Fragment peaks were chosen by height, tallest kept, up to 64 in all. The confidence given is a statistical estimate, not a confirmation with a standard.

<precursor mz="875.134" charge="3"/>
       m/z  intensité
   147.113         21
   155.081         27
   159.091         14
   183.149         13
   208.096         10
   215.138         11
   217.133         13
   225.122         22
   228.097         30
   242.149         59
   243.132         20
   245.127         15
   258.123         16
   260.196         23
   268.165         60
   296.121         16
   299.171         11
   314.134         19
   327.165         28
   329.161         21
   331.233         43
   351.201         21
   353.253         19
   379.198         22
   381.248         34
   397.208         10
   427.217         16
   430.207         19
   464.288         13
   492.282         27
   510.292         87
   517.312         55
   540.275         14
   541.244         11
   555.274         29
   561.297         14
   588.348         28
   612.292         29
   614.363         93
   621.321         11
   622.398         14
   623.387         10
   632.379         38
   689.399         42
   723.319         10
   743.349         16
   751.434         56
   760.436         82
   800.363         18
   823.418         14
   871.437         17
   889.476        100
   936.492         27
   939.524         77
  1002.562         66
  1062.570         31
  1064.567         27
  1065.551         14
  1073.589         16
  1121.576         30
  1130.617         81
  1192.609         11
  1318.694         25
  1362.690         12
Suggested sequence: LQPGLLEPSELQGMGALEATAWALK
ID confidence: 99%
Mods: none
Share of listed intensity explained: 63%
Bonds covered: 16 of 24
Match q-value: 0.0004
Protein's organism: Cricetulus griseus
Measured neutral mass: 2622.380 Da
Stretches of unproven order: L1-Q2, P3-L6, P8-E10, L11-Q12, G13-M14
Identified fragments: 147.113 = y1, 155.081 = internal-PG, 159.091 = Imm-W, 215.138 = internal-LE-CO, 225.122 = b2-NH3, 242.149 = b2, 243.132 = internal-LE, 258.123 = internal-AW, 260.196 = y2, 268.165 = internal-PGL, 299.171 = internal-LQG, 314.134 = internal-EPS, 329.161 = internal-AWA, 331.233 = y3, 379.198 = b4-NH3, 381.248 = internal-PGLL, 427.217 = internal-LEPS, 430.207 = internal-ATAW, 492.282 = b5-NH3, 510.292 = internal-PGLLE, 517.312 = y4, 555.274 = internal-PSELQ, 588.348 = y5, 622.398 = b6, 689.399 = y6, 751.434 = b7, 760.436 = y7, 889.476 = y8, 1002.562 = y9, 1064.567 = b10, 1073.589 = y10, 1130.617 = y11, 1318.694 = y13

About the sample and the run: The sample is from Cricetulus griseus. Enzyme: trypsin. The experiment used Q Exactive HF as its mass spectrometer. Fragment m/z values are singly charged equivalents where a charge could be assigned, and as recorded otherwise.